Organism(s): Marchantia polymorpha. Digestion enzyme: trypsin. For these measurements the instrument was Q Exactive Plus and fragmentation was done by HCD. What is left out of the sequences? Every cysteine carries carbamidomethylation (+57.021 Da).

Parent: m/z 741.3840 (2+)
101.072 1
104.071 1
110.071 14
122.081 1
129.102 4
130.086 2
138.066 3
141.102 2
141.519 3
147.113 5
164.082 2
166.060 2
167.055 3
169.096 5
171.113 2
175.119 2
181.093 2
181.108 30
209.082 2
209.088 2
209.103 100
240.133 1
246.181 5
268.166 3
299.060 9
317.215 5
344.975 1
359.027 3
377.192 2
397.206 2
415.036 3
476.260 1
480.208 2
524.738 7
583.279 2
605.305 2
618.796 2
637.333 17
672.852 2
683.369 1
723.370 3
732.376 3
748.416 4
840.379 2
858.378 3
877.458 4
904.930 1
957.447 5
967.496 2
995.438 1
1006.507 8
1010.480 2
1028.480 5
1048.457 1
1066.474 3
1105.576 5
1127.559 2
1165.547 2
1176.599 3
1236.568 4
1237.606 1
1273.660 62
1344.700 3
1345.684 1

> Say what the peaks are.
147.113 → y(1) +K
246.181 → y(2) +V
317.215 → y(3) +A
748.416 → y(8)
877.458 → y(9) +E
1006.507 → y(10) +E
1105.576 → y(11) +V
1176.599 → y(12) +A
1273.660 → y(13) +P
637.333 → y(13)++
1344.700 → y(14) +A
672.852 → y(14)++
209.103 → b(2) +HA
377.192 → b(4) +PA
476.260 → b(5) +V
605.305 → b(6) +E
995.438 → b(10)
1066.474 → b(11) +A
1165.547 → b(12) +V
583.279 → b(12)++
1236.568 → b(13) +A
618.796 → b(13)++
129.102 → y(1)-H2O
130.086 → y(1)-NH3
1048.457 → b(11)-H2O
524.738 → b(11)-H2O++
181.108 → a(2)
732.376 → prec-H2O++
141.102 → AP-CO internal
169.096 → AP internal
171.113 → AV internal
240.133 → APA internal
268.166 → PAV internal
397.206 → PAVE internal
110.071 → H immonium

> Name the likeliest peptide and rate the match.
1. HAPAVEESSSAVAVK: near certain, 99%

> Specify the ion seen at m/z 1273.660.
The identity of the m/z 1273.660 peak is y(13): the last 13 residues (PAVEESSSAVAVK), charge 1+.

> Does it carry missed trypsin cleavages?
None were missed.